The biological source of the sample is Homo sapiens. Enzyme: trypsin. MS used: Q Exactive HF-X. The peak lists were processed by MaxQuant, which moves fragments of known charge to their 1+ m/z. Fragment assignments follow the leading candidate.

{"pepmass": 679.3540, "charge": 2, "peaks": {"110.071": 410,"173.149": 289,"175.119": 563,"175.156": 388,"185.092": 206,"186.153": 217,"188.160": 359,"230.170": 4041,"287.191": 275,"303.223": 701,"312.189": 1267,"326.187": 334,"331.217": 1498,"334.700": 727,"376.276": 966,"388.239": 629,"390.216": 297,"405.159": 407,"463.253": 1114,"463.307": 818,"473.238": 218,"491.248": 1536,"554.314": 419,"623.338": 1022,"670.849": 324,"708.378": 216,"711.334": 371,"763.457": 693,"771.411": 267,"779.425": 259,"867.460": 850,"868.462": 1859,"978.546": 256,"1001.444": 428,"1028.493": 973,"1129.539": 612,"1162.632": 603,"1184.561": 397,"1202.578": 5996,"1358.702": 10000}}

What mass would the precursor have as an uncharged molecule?
1356.693 Da, i.e. (m/z − 1.00728) × 2.

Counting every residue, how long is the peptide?
It contains 7 residues.

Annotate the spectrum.
230.170 is intact tag, 303.223 is a1+, 331.217 is b1+, 376.276 is y1+, 405.159 is internal C[+57.0215]PF, 463.253 is a2+, 463.307 is y2+, 473.238 is b2-H2O+, 491.248 is b2+, 623.338 is y3+, 867.460 is y5+

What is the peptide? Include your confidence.
[+229.1629]-TC[+57.0215]PFC[+57.0215]SK[+229.1629] (confidence 0.98)

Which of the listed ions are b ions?
b1 and b2.